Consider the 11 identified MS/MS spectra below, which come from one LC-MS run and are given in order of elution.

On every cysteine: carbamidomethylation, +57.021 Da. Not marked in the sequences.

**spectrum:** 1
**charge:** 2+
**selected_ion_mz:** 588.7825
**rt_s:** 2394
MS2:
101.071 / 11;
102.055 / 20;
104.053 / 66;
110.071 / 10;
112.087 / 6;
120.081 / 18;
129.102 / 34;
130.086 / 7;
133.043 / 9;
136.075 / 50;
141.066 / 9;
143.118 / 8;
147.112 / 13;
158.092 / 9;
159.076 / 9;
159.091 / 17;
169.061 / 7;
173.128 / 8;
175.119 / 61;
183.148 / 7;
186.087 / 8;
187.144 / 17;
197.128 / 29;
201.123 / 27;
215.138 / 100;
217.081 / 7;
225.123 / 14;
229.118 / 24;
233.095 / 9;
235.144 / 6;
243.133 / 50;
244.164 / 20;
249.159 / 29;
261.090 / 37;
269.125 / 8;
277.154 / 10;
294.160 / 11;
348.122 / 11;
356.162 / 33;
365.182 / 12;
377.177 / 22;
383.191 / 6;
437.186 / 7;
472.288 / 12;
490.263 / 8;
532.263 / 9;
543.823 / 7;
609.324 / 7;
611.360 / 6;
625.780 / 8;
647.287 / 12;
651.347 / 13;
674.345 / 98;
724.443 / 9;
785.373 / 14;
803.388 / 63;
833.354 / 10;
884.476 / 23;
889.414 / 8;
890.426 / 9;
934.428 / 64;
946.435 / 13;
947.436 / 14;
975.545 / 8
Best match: ELMESPISDR [very strong]
Modifications: none
Chemical formula: C48H81N13O19S
Precursor error: +1.0 ppm
Measured neutral mass: 1175.550 Da
What each peak is:
y1 175.119
y3 377.177
y4 490.263
y5++ 294.160
y6 674.345
y7 803.388
y8 934.428
b2 243.133
y1-NH3 158.092
y7-H2O 785.373
b2-H2O 225.123
b3-H2O 356.162
a1 102.055
a2 215.138
int. IS-CO 173.128
int. IS 201.123
int. ES 217.081
int. ME-CO 233.095
int. ME 261.090
int. MES 348.122
imm(M) 104.053
imm(R-NH3) 112.087

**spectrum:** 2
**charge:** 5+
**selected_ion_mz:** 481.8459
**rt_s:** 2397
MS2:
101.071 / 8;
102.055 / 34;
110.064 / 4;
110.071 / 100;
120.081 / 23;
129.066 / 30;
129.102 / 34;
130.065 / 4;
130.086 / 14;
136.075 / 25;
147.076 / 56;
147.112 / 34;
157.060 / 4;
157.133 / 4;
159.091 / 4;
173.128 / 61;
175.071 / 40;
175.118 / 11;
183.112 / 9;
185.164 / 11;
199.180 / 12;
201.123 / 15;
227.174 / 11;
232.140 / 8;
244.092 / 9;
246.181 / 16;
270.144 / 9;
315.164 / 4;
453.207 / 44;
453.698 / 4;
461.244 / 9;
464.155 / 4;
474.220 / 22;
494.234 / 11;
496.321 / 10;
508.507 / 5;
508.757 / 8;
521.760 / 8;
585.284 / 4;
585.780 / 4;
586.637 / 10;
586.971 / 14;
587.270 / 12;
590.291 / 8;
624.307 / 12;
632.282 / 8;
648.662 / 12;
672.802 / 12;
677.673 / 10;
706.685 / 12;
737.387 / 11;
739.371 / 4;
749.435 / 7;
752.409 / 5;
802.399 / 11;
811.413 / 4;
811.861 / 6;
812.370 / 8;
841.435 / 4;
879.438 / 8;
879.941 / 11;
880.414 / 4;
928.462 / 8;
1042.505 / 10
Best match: SSISSSVHQISLHNSDTEHIVK [very strong]
Modifications: none
Chemical formula: C101H165N31O37
Precursor error: -2.1 ppm
Measured neutral mass: 2404.193 Da
What each peak is:
y1 147.112
y2 246.181
y4 496.321
y7 841.435
y8 928.462
y9 1042.505
y9++ 521.760
y10++ 590.291
y15++ 879.438
y15+++ 586.637
y17+++ 648.662
y18+++ 677.673
y19+++ 706.685
b2 175.071
b14++ 739.371
y1-H2O 129.102
y1-NH3 130.086
y14-NH3++ 802.399
b2-H2O 157.060
b3-H2O 270.144
a2 147.076
int. SI-CO 173.128
int. SI-H2O 183.112
int. SI 201.123
imm(Q) 101.071
imm(E) 102.055
imm(H) 110.071
y15+++ M+1 586.971
y15++ M+1 879.941

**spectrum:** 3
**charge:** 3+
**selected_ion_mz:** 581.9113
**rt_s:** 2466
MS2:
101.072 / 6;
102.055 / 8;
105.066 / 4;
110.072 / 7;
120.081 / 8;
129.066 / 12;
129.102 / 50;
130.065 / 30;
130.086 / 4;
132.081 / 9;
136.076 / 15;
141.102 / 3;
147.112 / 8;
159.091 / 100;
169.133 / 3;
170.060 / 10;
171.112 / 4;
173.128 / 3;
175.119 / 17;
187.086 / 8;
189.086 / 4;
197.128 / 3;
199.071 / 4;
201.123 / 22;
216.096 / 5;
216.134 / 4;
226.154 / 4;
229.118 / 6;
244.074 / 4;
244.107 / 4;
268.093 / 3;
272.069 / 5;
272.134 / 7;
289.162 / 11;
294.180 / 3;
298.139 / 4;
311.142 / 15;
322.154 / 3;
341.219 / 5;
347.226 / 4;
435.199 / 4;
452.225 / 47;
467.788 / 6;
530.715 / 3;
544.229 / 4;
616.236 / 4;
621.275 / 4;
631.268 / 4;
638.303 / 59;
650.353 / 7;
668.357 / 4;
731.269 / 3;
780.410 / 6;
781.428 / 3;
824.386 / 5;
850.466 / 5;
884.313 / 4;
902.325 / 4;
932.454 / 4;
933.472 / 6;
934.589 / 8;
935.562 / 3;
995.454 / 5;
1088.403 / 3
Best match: Q(deam)CSKEDGGGWWYNR [strong]
Modifications: deamidation on Q1
Chemical formula: C75H102N22O25S
Precursor error: +0.8 ppm
Measured neutral mass: 1742.712 Da
What each peak is:
y1 175.119
y2 289.162
y3 452.225
y4 638.303
y5 824.386
y8 995.454
y2-NH3 272.134
y3-NH3 435.199
y4-NH3 621.275
y4-NH3++ 311.142
b2-H2O 272.069
b5-H2O 616.236
b6-H2O 731.269
b9-H2O 902.325
b10-H2O 1088.403
a1 102.055
int. SK 216.134
int. GW 244.107
imm(Y) 136.076
imm(W) 159.091

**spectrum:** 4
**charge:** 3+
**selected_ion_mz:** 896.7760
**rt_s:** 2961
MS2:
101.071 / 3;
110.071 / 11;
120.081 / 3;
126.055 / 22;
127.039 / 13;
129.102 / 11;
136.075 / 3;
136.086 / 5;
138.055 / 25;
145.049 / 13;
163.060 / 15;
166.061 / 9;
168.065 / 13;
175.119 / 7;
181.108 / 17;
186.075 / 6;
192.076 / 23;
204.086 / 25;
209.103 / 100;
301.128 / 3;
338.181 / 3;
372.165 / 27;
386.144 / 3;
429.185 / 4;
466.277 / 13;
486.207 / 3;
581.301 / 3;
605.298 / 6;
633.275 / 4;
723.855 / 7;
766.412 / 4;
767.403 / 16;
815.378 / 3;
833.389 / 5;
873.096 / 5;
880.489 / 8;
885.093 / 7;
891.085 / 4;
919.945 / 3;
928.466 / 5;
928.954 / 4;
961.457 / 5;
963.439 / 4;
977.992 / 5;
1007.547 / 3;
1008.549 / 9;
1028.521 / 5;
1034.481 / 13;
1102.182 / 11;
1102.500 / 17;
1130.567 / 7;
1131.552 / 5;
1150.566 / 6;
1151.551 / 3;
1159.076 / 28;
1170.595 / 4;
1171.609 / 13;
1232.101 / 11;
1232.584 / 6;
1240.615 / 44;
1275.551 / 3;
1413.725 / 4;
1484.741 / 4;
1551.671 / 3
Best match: AHYGGFTVQNEANKYQISVN(deam)KYR [very strong]
Modifications: deamidation on N20
Chemical formula: C120H178N34O37
Precursor error: -1.1 ppm
Measured neutral mass: 2687.306 Da
What each peak is:
y1 175.119
y2 338.181
y3 466.277
y4 581.301
y6 767.403
y7 880.489
y8 1008.549
y9 1171.609
y11 1413.725
y15++ 928.466
y16++ 977.992
y17++ 1028.521
y19++ 1130.567
y20++ 1159.076
y21++ 1240.615
y22+++ 873.096
b2 209.103
b3 372.165
b4 429.185
b5 486.207
b6 633.275
b8 833.389
b9 961.457
y15-NH3++ 919.945
y20-NH3++ 1150.566
y21-NH3++ 1232.101
b8-H2O 815.378
a2 181.108
prec-NH3+++ 891.085
int. HY 301.128
imm(Q) 101.071
imm(H) 110.071
imm(F) 120.081
imm(Y) 136.075

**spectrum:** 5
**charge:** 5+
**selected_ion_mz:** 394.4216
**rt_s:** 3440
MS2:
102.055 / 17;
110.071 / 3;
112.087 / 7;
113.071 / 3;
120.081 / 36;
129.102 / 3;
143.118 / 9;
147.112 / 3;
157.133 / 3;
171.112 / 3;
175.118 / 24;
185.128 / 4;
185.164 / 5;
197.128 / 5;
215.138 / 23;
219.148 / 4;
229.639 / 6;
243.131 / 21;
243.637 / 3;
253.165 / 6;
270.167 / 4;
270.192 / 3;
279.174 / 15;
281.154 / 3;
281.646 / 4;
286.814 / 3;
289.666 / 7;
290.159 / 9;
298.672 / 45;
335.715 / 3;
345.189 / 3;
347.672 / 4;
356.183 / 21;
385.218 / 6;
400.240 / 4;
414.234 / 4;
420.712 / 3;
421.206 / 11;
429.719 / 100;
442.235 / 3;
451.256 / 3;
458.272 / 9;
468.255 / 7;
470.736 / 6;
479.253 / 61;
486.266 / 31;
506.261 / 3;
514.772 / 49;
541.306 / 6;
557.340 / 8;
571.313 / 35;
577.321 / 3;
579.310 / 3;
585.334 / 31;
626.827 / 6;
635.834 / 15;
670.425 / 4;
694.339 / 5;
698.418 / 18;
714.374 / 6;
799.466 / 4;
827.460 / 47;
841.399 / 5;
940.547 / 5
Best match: LRDTVLELAVFDQHRR [very strong]
Modifications: none
Chemical formula: C86H142N28O25
Precursor error: +0.8 ppm
Measured neutral mass: 1967.072 Da
What each peak is:
y1 175.118
y4++ 298.672
y5++ 356.183
y6++ 429.719
y6+++ 286.814
y7++ 479.253
y8++ 514.772
y9++ 571.313
y10++ 635.834
b2 270.192
b3 385.218
b4 486.266
b4++ 243.637
b5 585.334
b6 698.418
b7 827.460
b7++ 414.234
b8 940.547
y3-NH3 451.256
y4-NH3 579.310
y4-NH3++ 290.159
y5-NH3 694.339
y5-NH3++ 347.672
y6-NH3 841.399
y6-H2O++ 420.712
y6-NH3++ 421.206
y7-NH3++ 470.736
y8-NH3++ 506.261
y10-H2O++ 626.827
b2-NH3 253.165
b4-H2O 468.255
a4 458.272
a5 557.340
a6 670.425
a7 799.466
int. AV-CO 143.118
int. LA-CO 157.133
int. AV 171.112
int. LA 185.128
int. LE-CO 215.138
int. LE 243.131
imm(E) 102.055
imm(H) 110.071
imm(R-NH3) 112.087
imm(F) 120.081

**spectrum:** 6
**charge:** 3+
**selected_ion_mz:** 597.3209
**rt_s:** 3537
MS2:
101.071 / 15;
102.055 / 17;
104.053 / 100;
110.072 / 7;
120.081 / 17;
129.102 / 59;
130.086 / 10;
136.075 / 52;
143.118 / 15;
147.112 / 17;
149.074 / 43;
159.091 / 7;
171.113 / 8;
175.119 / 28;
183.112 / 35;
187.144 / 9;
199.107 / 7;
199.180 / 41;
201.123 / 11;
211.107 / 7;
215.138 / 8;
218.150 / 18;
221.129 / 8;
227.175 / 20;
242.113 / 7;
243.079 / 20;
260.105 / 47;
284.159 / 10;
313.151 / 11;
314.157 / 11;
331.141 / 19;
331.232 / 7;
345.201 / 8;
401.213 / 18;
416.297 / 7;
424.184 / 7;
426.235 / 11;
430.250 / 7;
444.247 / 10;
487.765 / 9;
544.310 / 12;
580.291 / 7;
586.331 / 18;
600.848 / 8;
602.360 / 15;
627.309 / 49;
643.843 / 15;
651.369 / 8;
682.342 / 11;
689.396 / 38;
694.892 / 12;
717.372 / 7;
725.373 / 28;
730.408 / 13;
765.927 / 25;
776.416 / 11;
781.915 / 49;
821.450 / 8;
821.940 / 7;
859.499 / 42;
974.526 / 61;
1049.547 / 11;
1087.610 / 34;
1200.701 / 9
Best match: MQAASTLIDGLSGEKIR [very strong]
Modifications: none
Chemical formula: C75H132N22O26S
Precursor error: +0.3 ppm
Measured neutral mass: 1788.941 Da
What each peak is:
y1 175.119
y3 416.297
y5 602.360
y6 689.396
y6++ 345.201
y8 859.499
y8++ 430.250
y9 974.526
y9++ 487.765
y10 1087.610
y10++ 544.310
y11 1200.701
y11++ 600.848
y12++ 651.369
y13++ 694.892
y14++ 730.408
y15++ 765.927
b2 260.105
b3 331.141
y16-NH3++ 821.450
b2-NH3 243.079
int. GL-CO 143.118
int. GL 171.113
int. LS-H2O 183.112
int. TL-CO 187.144
int. LI-CO 199.180
int. LS 201.123
int. TL 215.138
int. LI 227.175
imm(Q) 101.071
imm(E) 102.055
imm(M) 104.053

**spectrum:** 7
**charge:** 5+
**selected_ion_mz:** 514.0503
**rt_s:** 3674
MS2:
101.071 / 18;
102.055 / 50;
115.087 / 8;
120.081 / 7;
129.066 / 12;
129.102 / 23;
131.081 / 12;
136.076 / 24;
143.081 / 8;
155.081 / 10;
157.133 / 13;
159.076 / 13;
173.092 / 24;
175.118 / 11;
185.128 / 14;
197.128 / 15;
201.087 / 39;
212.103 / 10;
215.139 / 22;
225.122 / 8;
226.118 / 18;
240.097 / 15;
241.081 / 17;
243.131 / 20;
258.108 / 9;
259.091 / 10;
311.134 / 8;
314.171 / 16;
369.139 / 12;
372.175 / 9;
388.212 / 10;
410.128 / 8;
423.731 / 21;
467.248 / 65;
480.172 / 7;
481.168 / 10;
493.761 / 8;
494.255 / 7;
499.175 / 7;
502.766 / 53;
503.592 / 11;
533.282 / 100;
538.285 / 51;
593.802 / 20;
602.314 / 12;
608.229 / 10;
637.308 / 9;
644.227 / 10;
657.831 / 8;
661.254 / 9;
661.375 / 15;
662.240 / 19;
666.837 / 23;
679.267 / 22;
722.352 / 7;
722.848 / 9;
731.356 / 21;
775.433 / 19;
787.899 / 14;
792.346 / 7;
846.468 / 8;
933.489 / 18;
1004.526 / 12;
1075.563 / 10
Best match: YSNDGAALAELEEQAASANKPNFR [very strong]
Modifications: none
Chemical formula: C109H168N32O40
Precursor error: +2.2 ppm
Measured neutral mass: 2565.215 Da
What each peak is:
y1 175.118
y4 533.282
y5 661.375
y6++ 388.212
y7++ 423.731
y8 933.489
y8++ 467.248
y9 1004.526
y9++ 502.766
y10 1075.563
y10++ 538.285
y11++ 602.314
y12++ 666.837
y13++ 731.356
y14++ 787.899
b4 480.172
b6 608.229
b7 679.267
b8 792.346
y9-H2O++ 493.761
y9-NH3++ 494.255
y11-NH3++ 593.802
y12-H2O++ 657.831
y13-H2O++ 722.352
y13-NH3++ 722.848
b7-H2O 661.254
b7-NH3 662.240
int. AA-CO 115.087
int. GA 129.066
int. AS-CO 131.081
int. AA 143.081
int. AL-CO 157.133
int. AS 159.076
int. AE-CO 173.092
int. AL 185.128
int. AE 201.087
int. PN 212.103
int. EQ-H2O 240.097
int. EE-H2O 241.081
int. EQ 258.108
int. EE 259.091
int. LAE 314.171
int. ELE 372.175
imm(Q) 101.071
imm(E) 102.055
imm(F) 120.081
imm(Y) 136.076

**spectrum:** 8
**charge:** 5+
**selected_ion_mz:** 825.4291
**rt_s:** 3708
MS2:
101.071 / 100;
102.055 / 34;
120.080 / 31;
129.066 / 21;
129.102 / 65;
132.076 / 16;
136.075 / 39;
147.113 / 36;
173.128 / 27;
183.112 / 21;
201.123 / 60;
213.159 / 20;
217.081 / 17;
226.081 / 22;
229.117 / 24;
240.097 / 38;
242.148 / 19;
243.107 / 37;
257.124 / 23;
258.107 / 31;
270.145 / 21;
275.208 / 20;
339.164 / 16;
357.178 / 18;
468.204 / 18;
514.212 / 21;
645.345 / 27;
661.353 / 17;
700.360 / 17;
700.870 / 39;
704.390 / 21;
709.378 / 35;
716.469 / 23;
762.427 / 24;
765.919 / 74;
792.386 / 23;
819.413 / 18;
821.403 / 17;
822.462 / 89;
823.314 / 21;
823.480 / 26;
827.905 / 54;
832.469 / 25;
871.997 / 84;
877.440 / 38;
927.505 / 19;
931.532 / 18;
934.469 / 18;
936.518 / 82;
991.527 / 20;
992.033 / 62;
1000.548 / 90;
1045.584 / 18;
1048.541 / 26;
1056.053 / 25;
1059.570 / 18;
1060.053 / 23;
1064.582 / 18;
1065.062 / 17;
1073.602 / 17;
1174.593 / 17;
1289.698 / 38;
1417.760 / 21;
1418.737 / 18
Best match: ISSENYEPLQTHLAAVNQQQEVLLQSEDLEAEKLKK [strong]
Modifications: none
Chemical formula: C179H292N48O63
Precursor error: -0.7 ppm
Measured neutral mass: 4122.109 Da
What each peak is:
y1 147.113
y2 275.208
y6 716.469
y11 1289.698
y11++ 645.345
y12 1417.760
y12++ 709.378
y13++ 765.919
y14++ 822.462
y15++ 871.997
y16++ 936.518
y17++ 1000.548
y18++ 1064.582
b2 201.123
b14++ 792.386
b15++ 827.905
b16++ 877.440
b17++ 934.469
y1-H2O 129.102
y12-NH3++ 700.870
y16-H2O++ 927.505
y17-NH3++ 992.033
y18-NH3++ 1056.053
b2-H2O 183.112
b3-H2O 270.145
b5-NH3 514.212
a2 173.128
int. VL 213.159
int. SE 217.081
int. EV 229.117
int. QE-H2O 240.097
int. LQ 242.148
int. NQ 243.107
int. QQ 257.124
int. QE 258.107
int. QEV-H2O 339.164
int. QEV 357.178
imm(Q) 101.071
imm(E) 102.055
imm(Y) 136.075

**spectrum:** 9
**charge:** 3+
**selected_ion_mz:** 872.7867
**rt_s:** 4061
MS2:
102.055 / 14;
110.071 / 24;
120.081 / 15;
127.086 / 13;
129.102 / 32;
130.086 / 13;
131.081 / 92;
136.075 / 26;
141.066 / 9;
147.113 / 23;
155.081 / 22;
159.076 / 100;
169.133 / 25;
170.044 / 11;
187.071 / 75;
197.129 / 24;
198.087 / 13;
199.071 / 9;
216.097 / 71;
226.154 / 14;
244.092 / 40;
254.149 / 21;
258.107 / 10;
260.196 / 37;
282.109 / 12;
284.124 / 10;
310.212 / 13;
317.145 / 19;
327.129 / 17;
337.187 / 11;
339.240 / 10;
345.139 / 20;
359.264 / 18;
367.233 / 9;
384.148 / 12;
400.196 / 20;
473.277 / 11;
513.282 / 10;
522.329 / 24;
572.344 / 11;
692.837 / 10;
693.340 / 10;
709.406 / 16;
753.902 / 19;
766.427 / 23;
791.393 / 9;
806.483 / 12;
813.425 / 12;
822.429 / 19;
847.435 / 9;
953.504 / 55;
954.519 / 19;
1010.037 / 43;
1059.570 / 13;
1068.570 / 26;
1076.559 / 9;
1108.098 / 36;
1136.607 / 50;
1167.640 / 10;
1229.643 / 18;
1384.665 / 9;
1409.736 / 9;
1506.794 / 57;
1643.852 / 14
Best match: SAGEGPVIYVHPNQVDFGNIYVLK [very strong]
Modifications: none
Chemical formula: C121H182N30O35
Precursor error: -0.0 ppm
Measured neutral mass: 2615.338 Da
What each peak is:
y1 147.113
y2 260.196
y3 359.264
y4 522.329
y7 806.483
y9 1068.570
y10 1167.640
y12 1409.736
y13 1506.794
y13++ 753.902
y14 1643.852
y14++ 822.429
y16++ 953.504
y17++ 1010.037
y18++ 1059.570
y19++ 1108.098
y20++ 1136.607
y22++ 1229.643
b2 159.076
b3 216.097
b4 345.139
y1-H2O 129.102
y1-NH3 130.086
y14-H2O++ 813.425
b2-H2O 141.066
b3-H2O 198.087
b4-H2O 327.129
b5-H2O 384.148
a2 131.081
a4 317.145
int. GP-CO 127.086
int. GP 155.081
int. PV-CO 169.133
int. GE 187.071
int. PV 197.129
int. GEG 244.092
int. GPV 254.149
int. AGE 258.107
int. EGP 284.124
int. PVI 310.212
int. GPVI 367.233
int. YVH 400.196
int. PVIY 473.277
int. IYVH 513.282
int. PVIYV 572.344
int. PVIYVH 709.406
imm(E) 102.055
imm(H) 110.071
imm(F) 120.081
imm(Y) 136.075

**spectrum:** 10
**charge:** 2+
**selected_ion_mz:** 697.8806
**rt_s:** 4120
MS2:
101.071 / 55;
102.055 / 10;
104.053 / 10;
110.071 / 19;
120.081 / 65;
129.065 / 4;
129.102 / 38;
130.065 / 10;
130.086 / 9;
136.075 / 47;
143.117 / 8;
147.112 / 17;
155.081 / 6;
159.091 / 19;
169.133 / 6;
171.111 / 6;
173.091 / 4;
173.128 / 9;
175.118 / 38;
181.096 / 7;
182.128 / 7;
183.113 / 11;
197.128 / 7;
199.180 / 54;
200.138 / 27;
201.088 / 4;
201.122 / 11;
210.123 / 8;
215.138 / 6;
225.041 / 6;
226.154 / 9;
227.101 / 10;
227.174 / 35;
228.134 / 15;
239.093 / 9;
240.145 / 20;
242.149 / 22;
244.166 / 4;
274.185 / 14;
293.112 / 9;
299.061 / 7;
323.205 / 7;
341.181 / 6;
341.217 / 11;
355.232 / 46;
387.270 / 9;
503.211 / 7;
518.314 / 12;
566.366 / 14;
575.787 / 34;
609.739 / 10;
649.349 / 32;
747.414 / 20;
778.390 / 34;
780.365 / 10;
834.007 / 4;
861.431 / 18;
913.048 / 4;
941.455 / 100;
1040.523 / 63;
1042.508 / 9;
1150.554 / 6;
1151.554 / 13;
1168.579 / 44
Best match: ILQVYEMMIVR [very strong]
Modifications: none
Chemical formula: C63H107N15O16S2
Precursor error: +0.3 ppm
Measured neutral mass: 1393.747 Da
What each peak is:
y1 175.118
y2 274.185
y3 387.270
y4 518.314
y5 649.349
y6 778.390
y7 941.455
y8 1040.523
y9 1168.579
b2 227.174
b3 355.232
y9-NH3 1151.554
y9-H2O++ 575.787
a2 199.180
int. QV-CO 200.138
int. QV 228.134
int. LQ 242.149
int. YE 293.112
int. LQV 341.217
imm(Q) 101.071
imm(E) 102.055
imm(M) 104.053
imm(Y) 136.075

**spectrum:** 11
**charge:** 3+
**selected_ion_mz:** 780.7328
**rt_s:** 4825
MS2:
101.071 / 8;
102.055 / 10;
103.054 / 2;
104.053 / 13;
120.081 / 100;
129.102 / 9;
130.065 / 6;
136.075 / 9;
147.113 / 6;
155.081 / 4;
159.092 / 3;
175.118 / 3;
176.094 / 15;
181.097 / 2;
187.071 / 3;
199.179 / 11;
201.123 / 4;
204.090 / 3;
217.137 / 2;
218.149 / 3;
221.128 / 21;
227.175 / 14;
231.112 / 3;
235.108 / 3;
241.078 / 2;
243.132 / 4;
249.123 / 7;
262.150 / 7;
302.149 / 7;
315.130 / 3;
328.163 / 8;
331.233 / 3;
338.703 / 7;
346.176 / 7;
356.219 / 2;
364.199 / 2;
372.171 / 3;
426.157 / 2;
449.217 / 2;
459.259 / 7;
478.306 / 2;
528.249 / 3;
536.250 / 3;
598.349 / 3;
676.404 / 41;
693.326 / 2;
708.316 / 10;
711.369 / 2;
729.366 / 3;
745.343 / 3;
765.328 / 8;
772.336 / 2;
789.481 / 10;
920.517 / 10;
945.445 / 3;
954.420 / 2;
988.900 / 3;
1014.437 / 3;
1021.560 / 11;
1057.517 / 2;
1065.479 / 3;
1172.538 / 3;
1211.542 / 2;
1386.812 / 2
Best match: ILLEEMEQADFTMLPTFIAK [very strong]
Modifications: none
Chemical formula: C107H170N22O32S2
Precursor error: -1.2 ppm
Measured neutral mass: 2339.177 Da
What each peak is:
y1 147.113
y2 218.149
y3 331.233
y4 478.306
y6 676.404
y6++ 338.703
y7 789.481
y8 920.517
y9 1021.560
b2 227.175
b5 598.349
b9 1057.517
b10 1172.538
y1-H2O 129.102
y2-NH3 201.123
b6-H2O 711.369
a2 199.179
int. AD 187.071
int. FT-CO 221.128
int. FT-H2O 231.112
int. LE 243.132
int. FT 249.123
int. QAD 315.130
int. TML 346.176
int. LLE 356.219
int. LPTF 459.259
imm(Q) 101.071
imm(E) 102.055
imm(M) 104.053
imm(F) 120.081

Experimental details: Biological source: Homo sapiens. Proteins were cut into peptides with trypsin. Fragmentation was done with HCD.